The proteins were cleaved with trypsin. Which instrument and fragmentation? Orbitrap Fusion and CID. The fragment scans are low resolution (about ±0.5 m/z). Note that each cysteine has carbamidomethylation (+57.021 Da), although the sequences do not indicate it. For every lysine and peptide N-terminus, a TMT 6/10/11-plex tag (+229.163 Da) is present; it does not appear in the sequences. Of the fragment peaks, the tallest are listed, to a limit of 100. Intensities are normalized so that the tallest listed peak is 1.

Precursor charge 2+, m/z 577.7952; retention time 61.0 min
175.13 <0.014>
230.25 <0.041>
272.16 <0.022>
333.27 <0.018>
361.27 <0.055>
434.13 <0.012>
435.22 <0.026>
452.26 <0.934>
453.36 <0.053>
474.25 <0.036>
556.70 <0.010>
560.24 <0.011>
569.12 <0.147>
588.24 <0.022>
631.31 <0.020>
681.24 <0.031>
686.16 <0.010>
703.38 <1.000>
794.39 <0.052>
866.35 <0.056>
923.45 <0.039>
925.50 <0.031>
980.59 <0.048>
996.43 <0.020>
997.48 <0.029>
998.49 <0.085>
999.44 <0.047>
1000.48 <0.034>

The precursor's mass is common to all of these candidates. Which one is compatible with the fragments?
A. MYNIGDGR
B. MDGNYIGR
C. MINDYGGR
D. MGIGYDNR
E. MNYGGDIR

Option C: MINDYGGR.

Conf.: 0.99
Matched peaks: {"y1": 175.13, "y4": 452.26, "y6": 681.24, "y7": 794.39, "b1": 361.27, "b2": 474.25, "b3": 588.24, "b4": 703.38, "b5": 866.35, "b6": 923.45, "b7": 980.59, "y3-NH3": 272.16, "y4-NH3": 435.22, "a1": 333.27, "prec-H2O^2+": 569.12, "y4 iso1": 453.36}